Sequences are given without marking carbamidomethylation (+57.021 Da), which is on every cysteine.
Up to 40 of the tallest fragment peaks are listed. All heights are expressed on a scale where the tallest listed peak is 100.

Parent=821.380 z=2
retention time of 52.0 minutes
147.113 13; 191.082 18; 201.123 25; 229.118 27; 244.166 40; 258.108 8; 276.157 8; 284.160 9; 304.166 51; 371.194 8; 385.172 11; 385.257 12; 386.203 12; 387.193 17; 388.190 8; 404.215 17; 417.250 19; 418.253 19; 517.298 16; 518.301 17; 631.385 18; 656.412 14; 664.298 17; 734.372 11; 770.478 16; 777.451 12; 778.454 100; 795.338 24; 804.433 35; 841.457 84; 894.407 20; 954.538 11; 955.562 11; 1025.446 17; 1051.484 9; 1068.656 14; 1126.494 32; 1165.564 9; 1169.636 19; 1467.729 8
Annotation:
  147.11 y1 +K
  664.30 y6
  795.34 y7 +M
  894.41 y8 +V
  1025.45 y9 +M
  1126.49 y10 +T
  229.12 b2 +ID
  385.17 b4-H2O
  201.12 a2
Plausible peptides:
  IDSSLTMVMGDDMVK (prob. 99%)
Mods: none; Chemical formula: C67H116N16O25S3; Monoisotopic mass: 1640.7460 Da; Backbone bonds with an ion: 7 of 14; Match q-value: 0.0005; Stretches of unproven order: I1-D2, S3-L5, G10-V14

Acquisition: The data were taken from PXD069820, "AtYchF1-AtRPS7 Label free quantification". Species of origin: Arabidopsis thaliana. Sample details: material: whole seedlings; time: 11 days old. The sample was digested using trypsin. Note that the data were acquired on Orbitrap Fusion Lumos with HCD fragmentation.